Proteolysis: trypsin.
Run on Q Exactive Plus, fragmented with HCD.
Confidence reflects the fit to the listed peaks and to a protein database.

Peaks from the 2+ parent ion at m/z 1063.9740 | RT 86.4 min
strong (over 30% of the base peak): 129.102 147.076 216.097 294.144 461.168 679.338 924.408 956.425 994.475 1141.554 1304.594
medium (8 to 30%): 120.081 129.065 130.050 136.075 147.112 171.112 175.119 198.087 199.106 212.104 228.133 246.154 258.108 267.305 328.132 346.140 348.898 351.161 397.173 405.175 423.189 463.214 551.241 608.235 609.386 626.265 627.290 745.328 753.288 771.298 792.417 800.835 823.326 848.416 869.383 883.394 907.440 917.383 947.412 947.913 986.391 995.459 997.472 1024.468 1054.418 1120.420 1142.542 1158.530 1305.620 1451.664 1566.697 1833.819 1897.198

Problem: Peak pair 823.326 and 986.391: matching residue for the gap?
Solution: They sit 163.065 apart, and that matches tyrosine (Y) (residue mass 163.063).

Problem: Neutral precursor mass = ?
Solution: In daltons, 2125.933, from (m/z − 1.00728) × 2.

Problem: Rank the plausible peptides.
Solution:
- TNPTM[Oxidation]DFYFSDIKQEFQ	0.99

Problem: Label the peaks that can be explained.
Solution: 120.081 immonium F, 129.065 y1-H2O, 130.050 y1-NH3, 136.075 immonium Y, 147.076 y1, 171.112 PT-CO internal, 198.087 b2-H2O, 199.106 PT internal, 212.104 NP internal, 216.097 b2, 258.108 QE internal, 294.144 y2, 328.132 PTM[Oxidation]-H2O internal, 346.140 PTM[Oxidation] internal, 397.173 b4-NH3, 405.175 y3-H2O, 423.189 y3, 461.168 PTM[Oxidation]D internal, 463.214 FSDI internal, 551.241 y4, 608.235 PTM[Oxidation]DF internal, 679.338 y5, 771.298 PTM[Oxidation]DFY internal, 792.417 y6, 823.326 b7, 907.440 y7, 947.412 y15-H2O²⁺, 947.913 y15-NH3²⁺, 956.425 y15²⁺, 986.391 b8, 994.475 y8, 1141.554 y9, 1304.594 y10, 1451.664 y11, 1566.697 y12, 1833.819 b15

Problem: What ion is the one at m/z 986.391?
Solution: mz=986.391; ion=b8; description=the first 8 residues (TNPTMDFY), charge 1+

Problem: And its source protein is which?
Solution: Tyrosinase copper-binding domain-containing protein (Mp_6g19040, A0AAF6BTN5), residues 604 to 620 (shared; other genes: 1).